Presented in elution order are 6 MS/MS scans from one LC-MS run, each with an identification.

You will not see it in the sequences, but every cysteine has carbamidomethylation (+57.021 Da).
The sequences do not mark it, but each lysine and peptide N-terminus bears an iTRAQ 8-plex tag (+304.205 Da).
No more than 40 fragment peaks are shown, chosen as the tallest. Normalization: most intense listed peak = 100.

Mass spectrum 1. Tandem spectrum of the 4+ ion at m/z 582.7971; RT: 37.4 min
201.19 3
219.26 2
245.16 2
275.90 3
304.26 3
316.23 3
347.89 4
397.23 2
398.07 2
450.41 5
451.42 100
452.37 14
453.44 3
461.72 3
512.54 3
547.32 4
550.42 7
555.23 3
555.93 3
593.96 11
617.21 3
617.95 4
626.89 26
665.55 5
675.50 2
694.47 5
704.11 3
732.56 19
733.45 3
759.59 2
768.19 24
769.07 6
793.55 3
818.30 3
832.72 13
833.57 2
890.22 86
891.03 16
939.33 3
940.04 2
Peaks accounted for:
y1	451.42
b14^2+	890.22
b12^2+	768.19
b11^2+	732.56
y1 13C	452.37
b13^2+	832.72
y2	550.42
y3	665.55
b4	694.47
b3	547.32
b5	793.55
y2^2+	275.90
y10^2+	704.11
Potential peptides:
  GNAM[Oxidation]VEEGHFAAEDVK, probability 99%
Explained intensity: 70%
Bonds covered: 9 of 15
Measured neutral mass: 2327.159 Da

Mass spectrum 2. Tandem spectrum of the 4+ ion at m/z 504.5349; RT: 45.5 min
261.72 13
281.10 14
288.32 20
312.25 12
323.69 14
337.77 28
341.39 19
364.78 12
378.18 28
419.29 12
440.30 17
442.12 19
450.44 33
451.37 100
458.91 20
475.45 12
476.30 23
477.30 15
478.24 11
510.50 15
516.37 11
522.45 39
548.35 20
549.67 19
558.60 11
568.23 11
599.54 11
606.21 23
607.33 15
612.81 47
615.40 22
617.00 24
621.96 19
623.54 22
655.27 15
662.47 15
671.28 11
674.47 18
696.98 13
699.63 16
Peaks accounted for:
y1	451.37
y2	522.45
y5^2+	450.44
b2	476.30
b9^2+	615.40
y3	623.54
y8^2+	621.96
b4	674.47
b10^2+	696.98
Potential peptides:
  GNPTVEVDLYTAK, probability 99%
Explained intensity: 35%
Bonds covered: 8 of 12
Measured neutral mass: 2014.110 Da

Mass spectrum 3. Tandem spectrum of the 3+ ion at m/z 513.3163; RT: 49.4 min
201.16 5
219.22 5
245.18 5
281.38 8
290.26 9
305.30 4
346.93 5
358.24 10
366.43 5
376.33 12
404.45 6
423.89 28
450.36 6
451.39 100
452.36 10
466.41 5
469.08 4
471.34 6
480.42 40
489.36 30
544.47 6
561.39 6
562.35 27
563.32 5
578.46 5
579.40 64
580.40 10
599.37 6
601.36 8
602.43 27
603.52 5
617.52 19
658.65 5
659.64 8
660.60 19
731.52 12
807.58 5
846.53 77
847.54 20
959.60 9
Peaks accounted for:
y1	451.39
b5	846.53
y2	579.40
b6^2+	480.42
b2	489.36
b5^2+	423.89
y2-17	562.35
b3	602.43
b5 13C	847.54
b4	731.52
b1	376.33
y1 13C	452.36
y2 13C	580.40
y2^2+	290.26
b6	959.60
y4^2+	404.45
b7^2+	544.47
y2-18	561.39
b4^2+	366.43
y3^2+	346.93
y2-17 13C	563.32
b3 13C	603.52
y4	807.58
y5^2+	469.08
Potential peptides:
  AILEDLQK, probability 99%
Explained intensity: 81%
Bonds covered: 7 of 7
Measured neutral mass: 1536.927 Da

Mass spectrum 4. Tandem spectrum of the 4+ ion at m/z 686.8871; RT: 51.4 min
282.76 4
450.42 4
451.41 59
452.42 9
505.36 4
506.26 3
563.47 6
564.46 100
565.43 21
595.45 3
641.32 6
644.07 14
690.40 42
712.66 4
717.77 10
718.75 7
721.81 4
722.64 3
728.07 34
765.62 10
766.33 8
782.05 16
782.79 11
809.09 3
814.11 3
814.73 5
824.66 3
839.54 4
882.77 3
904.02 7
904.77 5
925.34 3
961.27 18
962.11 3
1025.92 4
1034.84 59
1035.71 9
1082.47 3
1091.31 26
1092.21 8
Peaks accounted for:
y2	564.46
y1	451.41
b12^2+	1034.84
b13^2+	1091.31
y2 13C	565.43
b11^2+	961.27
b8^2+	782.05
b6^2+	644.07
b7^2+	717.77
y1 13C	452.42
b10^2+	904.02
b2	505.36
y2^2+	282.76
b9^2+	839.54
y4	824.66
Potential peptides:
  SIYGEKFEDENFILK, probability 99%
Explained intensity: 64%
Bonds covered: 10 of 14
Measured neutral mass: 2743.519 Da

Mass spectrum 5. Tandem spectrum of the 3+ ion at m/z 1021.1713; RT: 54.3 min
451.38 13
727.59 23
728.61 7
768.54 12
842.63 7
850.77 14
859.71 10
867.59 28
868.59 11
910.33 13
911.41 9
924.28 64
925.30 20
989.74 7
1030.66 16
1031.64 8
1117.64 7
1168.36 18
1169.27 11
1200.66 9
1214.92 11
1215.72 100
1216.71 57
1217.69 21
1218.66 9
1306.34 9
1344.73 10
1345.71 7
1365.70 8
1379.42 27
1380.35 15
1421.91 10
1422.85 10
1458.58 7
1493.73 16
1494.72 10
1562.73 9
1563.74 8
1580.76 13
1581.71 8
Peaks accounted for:
y7	1215.72
b13^2+	924.28
y7 13C	1216.71
b5	867.59
y3	727.59
b17^2+	1168.36
b6	1030.66
b10	1493.73
b11	1580.76
y1	451.38
b4	768.54
b5 13C	868.59
y8	1344.73
b12^2+	859.71
b10 13C	1494.72
b8-18	1200.66
b19^2+	1306.34
b11-18	1562.73
b11 13C	1581.71
b6 13C	1031.64
b9	1365.70
y5	989.74
y3 13C	728.61
y8 13C	1345.71
y4	842.63
b7	1117.64
Potential peptides:
  GEYNVYSTFQSHEPEFDYLK, probability 99%
Explained intensity: 73%
Bonds covered: 13 of 19
Measured neutral mass: 3060.492 Da

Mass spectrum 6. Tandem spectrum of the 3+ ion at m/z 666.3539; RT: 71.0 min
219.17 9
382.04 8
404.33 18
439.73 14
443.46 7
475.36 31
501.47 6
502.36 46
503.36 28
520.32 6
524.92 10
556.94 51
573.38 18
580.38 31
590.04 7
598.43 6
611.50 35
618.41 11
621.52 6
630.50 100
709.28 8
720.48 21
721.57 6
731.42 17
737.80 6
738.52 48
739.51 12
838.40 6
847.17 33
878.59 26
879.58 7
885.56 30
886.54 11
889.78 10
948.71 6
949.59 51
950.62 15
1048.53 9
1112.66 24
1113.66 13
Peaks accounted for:
b8^2+	630.50
b7^2+	556.94
b6	949.59
y4	738.52
a2 or b6^2+	475.36
y2	580.38
y5	885.56
b5	878.59
b7	1112.66
y4-18	720.48
b1	404.33
b4	731.42
b6 13C	950.62
b7 13C	1113.66
y4 13C	739.51
y5 13C	886.54
b3	618.41
y6^2+	524.92
y6	1048.53
b10^2+	709.28
y5^2+	443.46
b5 13C	879.58
b8-18^2+	621.52
y4-18 13C	721.57
Potential peptides:
  VVDLM[Oxidation]AYM[Oxidation]ASKE, probability 99%
Explained intensity: 70%
Bonds covered: 8 of 11
Measured neutral mass: 1996.040 Da

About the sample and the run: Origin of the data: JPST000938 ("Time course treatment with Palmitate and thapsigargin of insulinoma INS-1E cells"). Sample from Rattus rattus. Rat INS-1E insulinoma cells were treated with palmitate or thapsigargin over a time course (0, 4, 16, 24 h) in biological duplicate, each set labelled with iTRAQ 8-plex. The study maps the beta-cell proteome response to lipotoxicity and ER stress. The sample: material: INS-1E insulinoma cells; strain: INS-1E. Proteolysis was carried out with trypsin. The instrument was LTQ Orbitrap Velos, and the fragmentation method was CID. Fragment m/z values are accurate only to about 0.5.